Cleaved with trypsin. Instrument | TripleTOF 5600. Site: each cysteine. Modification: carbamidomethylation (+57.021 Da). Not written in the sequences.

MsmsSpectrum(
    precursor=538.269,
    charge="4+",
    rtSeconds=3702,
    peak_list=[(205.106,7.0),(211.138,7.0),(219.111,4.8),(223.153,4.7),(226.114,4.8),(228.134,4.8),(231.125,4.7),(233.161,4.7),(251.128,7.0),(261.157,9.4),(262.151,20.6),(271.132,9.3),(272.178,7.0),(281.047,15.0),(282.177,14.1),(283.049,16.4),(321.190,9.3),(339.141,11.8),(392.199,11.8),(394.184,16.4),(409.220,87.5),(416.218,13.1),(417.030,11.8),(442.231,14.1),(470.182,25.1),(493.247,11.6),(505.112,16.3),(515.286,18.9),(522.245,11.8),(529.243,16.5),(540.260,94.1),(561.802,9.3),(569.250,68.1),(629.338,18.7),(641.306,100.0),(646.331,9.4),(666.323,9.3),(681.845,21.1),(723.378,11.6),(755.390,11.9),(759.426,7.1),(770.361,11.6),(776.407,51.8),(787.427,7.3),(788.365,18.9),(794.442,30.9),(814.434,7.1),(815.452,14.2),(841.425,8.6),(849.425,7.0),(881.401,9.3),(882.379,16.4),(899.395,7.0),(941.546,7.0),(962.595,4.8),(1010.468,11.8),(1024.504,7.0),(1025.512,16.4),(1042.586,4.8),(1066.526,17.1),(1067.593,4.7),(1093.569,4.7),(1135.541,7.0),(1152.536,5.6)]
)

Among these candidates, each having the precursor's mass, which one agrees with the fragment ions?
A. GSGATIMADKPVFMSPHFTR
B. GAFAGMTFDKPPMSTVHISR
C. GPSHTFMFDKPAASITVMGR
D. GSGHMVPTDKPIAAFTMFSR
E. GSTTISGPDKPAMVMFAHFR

Candidate D: GSGHMVPTDKPIAAFTMFSR. b and y ions matched to peaks: 0 for A, 2 for B, 0 for C, 11 for D and 0 for E.

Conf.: firm
Peak labels:
internal AF	219.111
y2	262.151
b4	339.141
y3	409.220
internal PTDK	442.231
b5	470.182
y4-H2O	522.245
y4	540.260
b6	569.250
y5	641.306
b13++	646.331
b14++	681.845
y6-H2O	770.361
b9	882.379
b10	1010.468